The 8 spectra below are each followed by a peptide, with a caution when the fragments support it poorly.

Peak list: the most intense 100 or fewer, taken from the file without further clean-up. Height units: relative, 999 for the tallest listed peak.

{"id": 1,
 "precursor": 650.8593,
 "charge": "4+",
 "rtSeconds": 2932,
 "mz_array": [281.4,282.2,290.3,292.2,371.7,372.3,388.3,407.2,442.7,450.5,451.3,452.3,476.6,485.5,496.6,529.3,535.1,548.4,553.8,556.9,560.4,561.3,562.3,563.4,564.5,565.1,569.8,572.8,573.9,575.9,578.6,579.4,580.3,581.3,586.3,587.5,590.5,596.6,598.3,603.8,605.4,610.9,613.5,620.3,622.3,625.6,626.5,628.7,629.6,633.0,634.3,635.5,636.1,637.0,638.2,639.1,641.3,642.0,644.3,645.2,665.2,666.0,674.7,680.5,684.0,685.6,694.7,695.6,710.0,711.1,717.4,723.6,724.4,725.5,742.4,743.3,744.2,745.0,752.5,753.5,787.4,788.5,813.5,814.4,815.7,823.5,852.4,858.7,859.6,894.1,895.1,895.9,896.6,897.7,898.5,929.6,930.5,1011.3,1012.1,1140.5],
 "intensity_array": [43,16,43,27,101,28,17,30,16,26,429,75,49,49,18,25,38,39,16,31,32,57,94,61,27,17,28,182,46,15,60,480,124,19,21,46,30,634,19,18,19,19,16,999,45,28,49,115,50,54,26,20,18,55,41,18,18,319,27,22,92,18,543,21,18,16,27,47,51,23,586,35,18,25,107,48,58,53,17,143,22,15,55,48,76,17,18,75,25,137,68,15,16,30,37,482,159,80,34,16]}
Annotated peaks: 451.3 [y1 +K[TMTpro]]; 579.4 [y2 +Q]; 742.4 [y3 +Y]; 371.7 [y3++]; 813.5 [y4 +A]; 710.0 [b11++]; 753.5 [b12++ +S]; 572.8 [b14+++ +PL]; 894.1 [b15++ +A]; 596.6 [b15+++]; 929.6 [b16++ +A]; 620.3 [b16+++]; 717.4 [b18+++ +YQ]; 562.3 [y2-NH3]; 665.2 [b10-H2O++]; 628.7 [y15-H2O+++ or y15-NH3+++]; 674.7 [b10++ or b17+++]; 452.3 [y1 isotope]; 580.3 [y2 isotope]; 743.3 [y3 isotope]
Hits:
* [TMTpro]-IHGSGHVEEPASPLAAYQK[TMTpro] via the M+1 peak (very high)
Theoretical neutral mass: 2598.4051 Da
Backbone bonds with an ion: 7 of 18
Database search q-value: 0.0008
Source protein: Ankyrin-3 (ANK3, Q12955)
Neutral mass: 2599.408 Da (M+1 peak)

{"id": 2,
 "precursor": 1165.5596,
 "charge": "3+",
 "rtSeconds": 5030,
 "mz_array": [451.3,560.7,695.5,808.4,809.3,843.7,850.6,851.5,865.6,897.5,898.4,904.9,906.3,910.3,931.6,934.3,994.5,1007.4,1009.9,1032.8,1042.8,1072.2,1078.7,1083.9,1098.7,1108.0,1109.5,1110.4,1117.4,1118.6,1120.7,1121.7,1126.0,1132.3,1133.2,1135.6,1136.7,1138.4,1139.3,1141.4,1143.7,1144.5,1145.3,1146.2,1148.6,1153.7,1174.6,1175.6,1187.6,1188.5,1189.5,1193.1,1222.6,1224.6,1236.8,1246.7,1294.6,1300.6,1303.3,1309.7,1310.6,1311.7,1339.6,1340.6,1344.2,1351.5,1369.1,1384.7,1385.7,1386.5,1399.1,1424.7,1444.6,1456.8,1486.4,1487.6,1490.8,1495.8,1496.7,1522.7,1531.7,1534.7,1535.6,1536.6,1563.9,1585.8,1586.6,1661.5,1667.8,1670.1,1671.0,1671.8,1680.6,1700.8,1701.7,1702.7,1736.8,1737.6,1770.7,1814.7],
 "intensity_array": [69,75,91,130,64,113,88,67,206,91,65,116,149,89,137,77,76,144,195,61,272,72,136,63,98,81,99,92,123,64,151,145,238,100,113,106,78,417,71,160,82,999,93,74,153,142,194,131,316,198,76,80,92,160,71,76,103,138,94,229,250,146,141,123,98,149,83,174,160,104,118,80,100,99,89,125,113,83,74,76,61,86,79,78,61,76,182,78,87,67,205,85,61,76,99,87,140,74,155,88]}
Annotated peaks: 451.3 [y1 +K[TMTpro]]; 906.3 [y6]; 1007.4 [y7 +T]; 1222.6 [y9 +SQ]; 1309.7 [y10 +S]; 897.5 [y14++]; 1193.1 [y19++]; 695.5 [b3 +[TMTpro]-ENF]; 808.4 [b4 +L]; 865.6 [b5 +G]; 994.5 [b6 +E]; 1109.5 [b7 +D]; 1224.6 [b8 +D]; 1339.6 [b9 +D]; 1585.8 [b11 +FV]; 1700.8 [b12 +D]; 1294.6 [b20++]; 1351.5 [b22++ +GG]; 1135.6 [y8 or y18++]; 809.3 [b4 isotope]; 1340.6 [b9 isotope]; 1701.7 [b12 isotope]
Hits:
* [TMTpro]-ENFLGEDDDFVDLEELSSQTGGGM[Oxidation]HK[TMTpro] via the M+1 peak (high)
Theoretical neutral mass: 3492.6488 Da
Backbone bonds with an ion: 15 of 25
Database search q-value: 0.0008
Source protein: Nuclear receptor coactivator 7 (NCOA7, Q8NI08)
Neutral mass: 3493.657 Da (M+1 peak)

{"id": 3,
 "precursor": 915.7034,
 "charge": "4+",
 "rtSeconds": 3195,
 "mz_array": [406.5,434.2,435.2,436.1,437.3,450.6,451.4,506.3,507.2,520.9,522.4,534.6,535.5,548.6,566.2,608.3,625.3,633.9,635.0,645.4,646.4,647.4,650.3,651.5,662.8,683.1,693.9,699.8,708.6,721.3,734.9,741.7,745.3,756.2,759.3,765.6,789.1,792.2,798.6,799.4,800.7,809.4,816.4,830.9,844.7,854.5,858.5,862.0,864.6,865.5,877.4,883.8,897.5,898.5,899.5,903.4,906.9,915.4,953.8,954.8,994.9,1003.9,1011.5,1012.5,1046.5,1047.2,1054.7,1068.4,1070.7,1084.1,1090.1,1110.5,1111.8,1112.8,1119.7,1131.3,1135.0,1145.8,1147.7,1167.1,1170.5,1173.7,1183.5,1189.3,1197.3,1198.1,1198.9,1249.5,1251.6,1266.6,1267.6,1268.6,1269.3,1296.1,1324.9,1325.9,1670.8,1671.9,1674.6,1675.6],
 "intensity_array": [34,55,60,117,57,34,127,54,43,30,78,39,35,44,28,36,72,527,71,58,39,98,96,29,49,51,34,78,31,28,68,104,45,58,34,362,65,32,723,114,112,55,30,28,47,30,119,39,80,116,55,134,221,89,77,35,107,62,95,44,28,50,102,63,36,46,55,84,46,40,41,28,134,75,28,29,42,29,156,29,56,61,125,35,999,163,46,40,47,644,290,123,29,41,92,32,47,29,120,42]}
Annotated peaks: 451.4 [y1 +K[TMTpro]]; 522.4 [y2 +A]; 650.3 [y3 +Q]; 799.4 [y4 +C[Methylthio]]; 1011.5 [y6 +PD]; 506.3 [y6++]; 1068.4 [y7 +G]; 1266.6 [y9 +PT]; 633.9 [y9++]; 608.3 [b3 +[TMTpro]-SSE]; 520.9 [b4++ +K[TMTpro]]; 1111.8 [b15++]; 741.7 [b15+++]; 1147.7 [b16++ +A]; 765.6 [b16+++]; 1197.3 [b17++ +V]; 798.6 [b17+++]; 1324.9 [b20++ +PTG]; 883.8 [b20+++]; 1670.8 [b10-NH3]; 1012.5 [y6 isotope]; 1267.6 [y9 isotope]; 1671.9 [b10-NH3 isotope]
Hits:
* [TMTpro]-SSEK[TMTpro]NEDFAAHPGEDAVPTGPDC[Methylthio]QAK[TMTpro] via the M+1 peak (very high)
Theoretical neutral mass: 3657.7861 Da
Backbone bonds with an ion: 11 of 25
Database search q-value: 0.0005
Source protein: A-kinase anchor protein 12 (AKAP12, Q02952)
Neutral mass: 3658.784 Da (M+1 peak)

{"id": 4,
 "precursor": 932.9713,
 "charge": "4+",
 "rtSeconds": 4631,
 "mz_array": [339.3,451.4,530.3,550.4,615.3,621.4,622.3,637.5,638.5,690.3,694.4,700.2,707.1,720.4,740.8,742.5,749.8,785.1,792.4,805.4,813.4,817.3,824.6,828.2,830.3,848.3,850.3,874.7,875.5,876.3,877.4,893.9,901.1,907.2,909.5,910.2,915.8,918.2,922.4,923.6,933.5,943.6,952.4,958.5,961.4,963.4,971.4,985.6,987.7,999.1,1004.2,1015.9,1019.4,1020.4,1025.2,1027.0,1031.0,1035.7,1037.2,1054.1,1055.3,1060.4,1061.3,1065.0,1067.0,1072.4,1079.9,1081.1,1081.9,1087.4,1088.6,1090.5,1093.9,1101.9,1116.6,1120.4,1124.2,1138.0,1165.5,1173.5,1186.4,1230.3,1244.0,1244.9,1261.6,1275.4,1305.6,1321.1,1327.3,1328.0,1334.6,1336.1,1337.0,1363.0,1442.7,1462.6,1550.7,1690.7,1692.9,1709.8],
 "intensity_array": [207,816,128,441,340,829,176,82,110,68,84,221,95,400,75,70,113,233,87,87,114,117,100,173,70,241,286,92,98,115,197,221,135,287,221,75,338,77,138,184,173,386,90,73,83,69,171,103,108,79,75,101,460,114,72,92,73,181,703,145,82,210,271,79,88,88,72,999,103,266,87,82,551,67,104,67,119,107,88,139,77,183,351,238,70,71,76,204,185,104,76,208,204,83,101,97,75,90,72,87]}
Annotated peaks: -
Hits: not identified
Neutral mass: 3727.856 Da

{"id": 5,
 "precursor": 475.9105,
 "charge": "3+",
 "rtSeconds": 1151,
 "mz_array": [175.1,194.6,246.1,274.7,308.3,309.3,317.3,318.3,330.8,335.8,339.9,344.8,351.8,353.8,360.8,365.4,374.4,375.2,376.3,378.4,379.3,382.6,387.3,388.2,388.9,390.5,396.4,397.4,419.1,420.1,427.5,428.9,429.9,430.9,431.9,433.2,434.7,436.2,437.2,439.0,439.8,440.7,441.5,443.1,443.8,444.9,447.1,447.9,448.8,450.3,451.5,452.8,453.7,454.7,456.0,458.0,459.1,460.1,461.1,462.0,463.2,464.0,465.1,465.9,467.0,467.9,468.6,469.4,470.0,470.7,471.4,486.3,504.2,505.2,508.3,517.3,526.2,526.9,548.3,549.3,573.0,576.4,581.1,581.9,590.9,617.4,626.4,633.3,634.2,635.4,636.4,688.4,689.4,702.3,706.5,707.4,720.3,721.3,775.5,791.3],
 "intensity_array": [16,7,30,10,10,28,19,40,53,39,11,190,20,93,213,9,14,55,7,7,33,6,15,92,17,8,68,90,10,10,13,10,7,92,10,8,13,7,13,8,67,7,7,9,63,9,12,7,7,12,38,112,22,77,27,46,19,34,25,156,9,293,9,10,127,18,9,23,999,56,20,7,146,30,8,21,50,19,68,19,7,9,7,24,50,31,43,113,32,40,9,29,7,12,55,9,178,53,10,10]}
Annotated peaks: 246.1 [y2 +AR]; 375.2 [y3 +E]; 504.2 [y4 +E]; 633.3 [y5 +E]; 720.3 [y6 +S]; 360.8 [y6++]; 439.8 [y8++ +SA]; 548.3 [b2 +K[TMTpro]D]; 635.4 [b3 +S]; 706.5 [b4 +A]; 353.8 [b4++]; 397.4 [b5++ +S]; 462.0 [b6++ +E]; 590.9 [b8++ +EE]; 626.4 [b9++ +A]; 430.9 [y8-H2O++]; 688.4 [b4-H2O]; 344.8 [b4-H2O++]; 388.2 [b5-H2O++]; 452.8 [b6-H2O++]; 470.0 [parent-H2O+++]; 376.3 [y3 isotope]; 505.2 [y4 isotope]; 549.3 [b2 isotope]; 634.2 [y5 isotope]; 636.4 [b3 isotope]; 689.4 [b4-H2O isotope]; 707.4 [b4 isotope]; 721.3 [y6 isotope]
Hits:
* K[TMTpro]DSASEEEAR (moderate)
* [TMTpro]-KDSASEEEAR (very low)
The peaks do not settle the modification site.
Source protein: Cell growth-regulating nucleolar protein (LYAR, Q9NX58)
Neutral mass: 1424.710 Da

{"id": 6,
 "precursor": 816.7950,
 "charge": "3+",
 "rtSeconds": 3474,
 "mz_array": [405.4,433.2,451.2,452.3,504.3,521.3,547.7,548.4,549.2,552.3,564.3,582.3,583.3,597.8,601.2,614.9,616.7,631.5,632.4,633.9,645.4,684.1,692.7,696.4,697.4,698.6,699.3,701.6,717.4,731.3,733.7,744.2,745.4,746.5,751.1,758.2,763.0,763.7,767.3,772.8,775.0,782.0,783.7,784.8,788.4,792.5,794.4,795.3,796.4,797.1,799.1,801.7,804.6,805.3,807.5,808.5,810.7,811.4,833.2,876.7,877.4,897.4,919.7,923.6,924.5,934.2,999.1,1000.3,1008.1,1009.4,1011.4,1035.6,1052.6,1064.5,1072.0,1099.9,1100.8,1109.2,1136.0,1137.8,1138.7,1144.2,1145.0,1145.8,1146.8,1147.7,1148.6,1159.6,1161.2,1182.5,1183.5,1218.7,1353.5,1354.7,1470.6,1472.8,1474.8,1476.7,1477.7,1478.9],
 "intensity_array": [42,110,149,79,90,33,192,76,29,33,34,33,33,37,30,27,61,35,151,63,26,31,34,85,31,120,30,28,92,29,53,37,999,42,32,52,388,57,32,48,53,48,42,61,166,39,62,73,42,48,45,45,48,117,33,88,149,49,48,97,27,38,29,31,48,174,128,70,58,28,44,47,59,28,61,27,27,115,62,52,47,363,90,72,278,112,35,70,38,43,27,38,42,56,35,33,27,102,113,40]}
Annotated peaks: 451.2 [y1 +K[TMTpro]]; 696.4 [y3 +NM]; 923.6 [y5 +IN]; 1052.6 [y6 +E]; 698.6 [b7++]; 763.0 [b8++ +E]; 876.7 [b10++ +IN]; 999.1 [b12++ +NM]; 433.2 [y1-H2O]; 547.7 [b4++ or b2]; 697.4 [y3 isotope]
Hits:
* [TMTpro]-IEK[TMTpro]DTAEEINNMK[TMTpro] via the M+1 peak (very high)
Theoretical neutral mass: 2446.3559 Da
Backbone bonds with an ion: 4 of 12
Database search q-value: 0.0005
Source protein: BRCA1-associated protein (BRAP, Q7Z569)
Neutral mass: 2447.363 Da (M+1 peak)

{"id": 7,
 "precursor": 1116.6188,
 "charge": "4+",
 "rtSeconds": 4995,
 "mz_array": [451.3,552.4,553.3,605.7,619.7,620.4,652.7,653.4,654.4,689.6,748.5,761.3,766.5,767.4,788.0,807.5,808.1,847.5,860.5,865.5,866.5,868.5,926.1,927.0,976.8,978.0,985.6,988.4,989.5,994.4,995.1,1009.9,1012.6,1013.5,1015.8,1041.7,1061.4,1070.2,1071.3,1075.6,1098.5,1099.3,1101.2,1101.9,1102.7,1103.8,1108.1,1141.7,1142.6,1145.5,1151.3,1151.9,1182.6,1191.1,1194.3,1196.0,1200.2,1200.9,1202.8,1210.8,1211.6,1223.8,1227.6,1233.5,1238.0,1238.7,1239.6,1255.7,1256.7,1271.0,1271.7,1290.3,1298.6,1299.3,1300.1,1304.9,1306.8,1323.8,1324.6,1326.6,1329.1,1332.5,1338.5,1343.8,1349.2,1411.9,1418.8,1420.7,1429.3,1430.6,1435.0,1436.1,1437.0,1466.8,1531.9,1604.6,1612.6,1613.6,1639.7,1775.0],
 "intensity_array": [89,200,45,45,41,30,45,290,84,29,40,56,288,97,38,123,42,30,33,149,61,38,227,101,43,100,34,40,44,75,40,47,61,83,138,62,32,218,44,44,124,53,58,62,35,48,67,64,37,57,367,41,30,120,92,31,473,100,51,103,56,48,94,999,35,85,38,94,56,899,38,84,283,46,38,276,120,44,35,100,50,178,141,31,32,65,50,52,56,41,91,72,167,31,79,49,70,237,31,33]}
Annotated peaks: 451.3 [y1 +K[TMTpro]]; 552.4 [y2 +T]; 653.4 [y3 +T]; 766.5 [y4 +L]; 865.5 [y5 +V]; 1012.6 [y6 +F]; 1141.7 [y7 +E]; 1255.7 [y8 +N]; 1418.8 [y9 +Y]; 1531.9 [y10 +L]; 1306.8 [y16++]; 1420.7 [y18++ +LD]; 761.3 [b4]; 860.5 [b5 +V]; 988.4 [b6 +Q]; 926.1 [b14++]; 1323.8 [b18++]; 978.0 [b20+++ +WV]; 1015.8 [b21+++ +L]; 1151.3 [b24+++ +YNE]; 1200.2 [b25+++ +F]; 1233.5 [b26+++ +V]; 1271.0 [b27+++ +L]; 748.5 [y4-H2O]; 1210.8 [b16++ or a8]; 553.3 [y2 isotope]; 654.4 [y3 isotope]; 767.4 [y4 isotope]; 866.5 [y5 isotope]; 1142.6 [y7 isotope]; 1256.7 [y8 isotope]
Hits:
* [TMTpro]-DNQVVQLHPSTVLDHK[TMTpro]PEWVLYNEFVLTTK[TMTpro] via the M+1 peak (high)
* [TMTpro]-DNQVVQ[Deamidated]LHPSTVLDHK[TMTpro]PEWVLYNEFVLTTK[TMTpro] (very low)
Deamidation and a 13C precursor both add about 1 Da.
Theoretical neutral mass: 4461.4518 Da
Backbone bonds with an ion: 16 of 29
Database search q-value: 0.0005
Source protein: ATP-dependent RNA helicase DHX15 (DHX15, O43143)
Neutral mass: 4462.446 Da (M+1 peak)

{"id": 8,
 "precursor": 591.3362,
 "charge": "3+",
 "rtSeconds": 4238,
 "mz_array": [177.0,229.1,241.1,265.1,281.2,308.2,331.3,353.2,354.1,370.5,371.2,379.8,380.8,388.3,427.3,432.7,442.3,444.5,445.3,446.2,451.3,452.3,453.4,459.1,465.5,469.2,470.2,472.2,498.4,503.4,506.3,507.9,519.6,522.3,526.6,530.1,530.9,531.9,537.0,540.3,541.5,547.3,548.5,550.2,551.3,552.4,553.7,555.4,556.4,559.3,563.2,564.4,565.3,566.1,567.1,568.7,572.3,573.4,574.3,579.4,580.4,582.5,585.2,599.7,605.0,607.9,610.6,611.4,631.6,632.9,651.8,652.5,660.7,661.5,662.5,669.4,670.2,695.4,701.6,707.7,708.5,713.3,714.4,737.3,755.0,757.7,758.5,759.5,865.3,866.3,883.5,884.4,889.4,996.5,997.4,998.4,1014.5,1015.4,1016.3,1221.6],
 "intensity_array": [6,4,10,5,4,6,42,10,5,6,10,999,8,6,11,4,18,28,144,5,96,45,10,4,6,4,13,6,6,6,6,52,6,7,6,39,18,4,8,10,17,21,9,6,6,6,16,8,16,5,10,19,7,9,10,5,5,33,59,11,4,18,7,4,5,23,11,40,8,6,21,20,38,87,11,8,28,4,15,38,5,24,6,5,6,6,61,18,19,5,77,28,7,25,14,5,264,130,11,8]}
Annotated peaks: 451.3 [y1 +K[TMTpro]]; 661.5 [y3 +PL]; 331.3 [y3++]; 758.5 [y4 +P]; 379.8 [y4++]; 445.3 [y5++ +M]; 651.8 [y9++]; 713.3 [b6]; 883.5 [b8 +GI]; 1014.5 [b9 +M]; 507.9 [b9++]; 996.5 [b9-H2O]; 662.5 [y3 isotope]; 714.4 [b6 isotope]; 759.5 [y4 isotope]; 884.4 [b8 isotope]; 997.4 [b9-H2O isotope]; 1015.4 [b9 isotope]
Hits:
* EQLVDQGIMPPLK[TMTpro] (very high)
Theoretical neutral mass: 1770.9874 Da
Backbone bonds with an ion: 6 of 12
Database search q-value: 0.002
Source protein: Myocardin-related transcription factor B (MRTFB, Q9ULH7)
Neutral mass: 1770.987 Da

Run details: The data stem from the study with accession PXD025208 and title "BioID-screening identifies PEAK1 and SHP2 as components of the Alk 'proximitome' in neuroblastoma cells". Organism of origin: Homo sapiens. Conditions of this sample: strain: neuroblastoma cell line expressing inducible ALK-BirA*; material: cells; extract: streptavidin pull-down of biotinylated proteins. The protein sample was treated with trypsin for digestion. Spectra were acquired by CID fragmentation; the instrument was Orbitrap Fusion Lumos. Low-resolution MS/MS; allow 0.5 m/z on fragment masses.